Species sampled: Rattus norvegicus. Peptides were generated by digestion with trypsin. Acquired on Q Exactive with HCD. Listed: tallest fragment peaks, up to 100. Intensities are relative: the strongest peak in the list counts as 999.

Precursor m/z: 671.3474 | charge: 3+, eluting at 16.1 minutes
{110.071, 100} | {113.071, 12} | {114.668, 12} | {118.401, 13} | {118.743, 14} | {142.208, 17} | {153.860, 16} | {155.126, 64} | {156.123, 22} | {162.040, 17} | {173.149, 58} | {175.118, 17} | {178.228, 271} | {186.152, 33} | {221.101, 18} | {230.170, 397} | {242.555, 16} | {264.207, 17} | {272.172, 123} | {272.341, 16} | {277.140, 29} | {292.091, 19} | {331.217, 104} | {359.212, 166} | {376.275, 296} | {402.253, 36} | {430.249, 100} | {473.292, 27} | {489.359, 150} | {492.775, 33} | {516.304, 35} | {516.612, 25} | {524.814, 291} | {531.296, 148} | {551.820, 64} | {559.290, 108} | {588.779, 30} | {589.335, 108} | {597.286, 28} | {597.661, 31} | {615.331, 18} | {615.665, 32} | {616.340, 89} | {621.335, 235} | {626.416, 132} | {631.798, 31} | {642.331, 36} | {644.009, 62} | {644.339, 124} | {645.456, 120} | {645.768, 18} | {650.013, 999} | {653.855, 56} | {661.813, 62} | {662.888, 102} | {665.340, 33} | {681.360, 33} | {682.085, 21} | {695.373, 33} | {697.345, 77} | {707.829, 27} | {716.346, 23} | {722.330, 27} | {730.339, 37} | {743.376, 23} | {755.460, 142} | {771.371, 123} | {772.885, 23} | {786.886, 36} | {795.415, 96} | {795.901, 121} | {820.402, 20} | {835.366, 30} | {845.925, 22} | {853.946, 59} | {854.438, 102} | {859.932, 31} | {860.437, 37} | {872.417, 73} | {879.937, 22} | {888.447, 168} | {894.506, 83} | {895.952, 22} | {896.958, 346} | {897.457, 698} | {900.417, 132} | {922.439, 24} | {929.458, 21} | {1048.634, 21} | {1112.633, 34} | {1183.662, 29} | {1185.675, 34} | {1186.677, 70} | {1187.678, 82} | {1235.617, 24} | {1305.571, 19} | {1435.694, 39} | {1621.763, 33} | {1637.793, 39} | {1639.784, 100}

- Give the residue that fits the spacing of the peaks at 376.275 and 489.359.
  Here the gap is 113.084, a match for leucine or isoleucine (L/I) with its residue mass of 113.084.

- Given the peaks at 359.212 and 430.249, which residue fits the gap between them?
  The interval measures 71.037 and matches alanine (A), residue mass 71.037.

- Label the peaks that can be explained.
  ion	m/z
y1 +K[TMT6plex]	376.275
y2 +I	489.359
y3 +H	626.416
y4 +E	755.460
y6^2 +HR	524.814
y7^2 +E	589.335
y8^2 +E	653.855
b1 +[TMT6plex]-E	359.212
b2 +A	430.249
b3 +E	559.290
b5 +M[Oxidation]E	835.366
y6-17^2	516.304
b4-64	642.331
b5-64	771.371
b6-64	900.417
a1	331.217
a2	402.253
a3	531.296
parent-64^3	650.013
parent-18^3	665.340
immonium H	110.071
cleaved tag	230.170

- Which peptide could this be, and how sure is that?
  [TMT6plex]-EAEM[Oxidation]EEHREHIK[TMT6plex]
Certainty: high